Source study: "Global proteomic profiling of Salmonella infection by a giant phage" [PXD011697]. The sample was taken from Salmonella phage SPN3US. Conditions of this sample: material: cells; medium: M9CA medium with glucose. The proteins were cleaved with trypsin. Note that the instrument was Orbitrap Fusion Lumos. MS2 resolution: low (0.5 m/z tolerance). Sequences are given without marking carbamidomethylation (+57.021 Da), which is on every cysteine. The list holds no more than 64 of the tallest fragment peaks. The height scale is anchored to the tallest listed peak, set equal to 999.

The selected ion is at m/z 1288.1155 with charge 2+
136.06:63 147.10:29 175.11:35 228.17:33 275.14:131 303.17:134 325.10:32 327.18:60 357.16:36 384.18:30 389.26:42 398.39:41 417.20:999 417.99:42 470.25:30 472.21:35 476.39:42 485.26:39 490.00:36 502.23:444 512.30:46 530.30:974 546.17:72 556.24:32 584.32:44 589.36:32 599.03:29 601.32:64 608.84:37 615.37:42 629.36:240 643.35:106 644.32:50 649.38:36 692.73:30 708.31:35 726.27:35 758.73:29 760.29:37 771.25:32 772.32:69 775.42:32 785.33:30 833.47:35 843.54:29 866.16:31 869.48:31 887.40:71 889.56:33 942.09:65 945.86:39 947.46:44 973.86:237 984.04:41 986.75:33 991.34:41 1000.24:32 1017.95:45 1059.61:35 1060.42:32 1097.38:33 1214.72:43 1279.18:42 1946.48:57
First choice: (+26.02)-LYNIVPYGIDESGKIDYDEM(+15.99)AK [0.90]
PTMs: an acetaldehyde adduct on the N-terminus and oxidation on M20 | Monoisotopic mass: 2574.2200 Da | Error: -1.4 ppm | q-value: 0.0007 | Observed mass: 2574.216 Da
Explained peaks: 417.20 (b3); 530.30 (b4); 502.23 (a4); 629.36 (b5); 973.86 (y17^2); 303.17 (b2); 275.14 (a2); 887.40 (y7); 772.32 (y6); 601.32 (a5); 136.06 (Y immonium); 512.30 (b4-H2O); 389.26 (a3); 1279.18 (parent-H2O^2); 984.04 (b17^2); 708.31 (b6-H2O); 726.27 (b6); 1059.61 (b9); 889.56 (b7); 147.10 (y1); 758.73 (y13^2)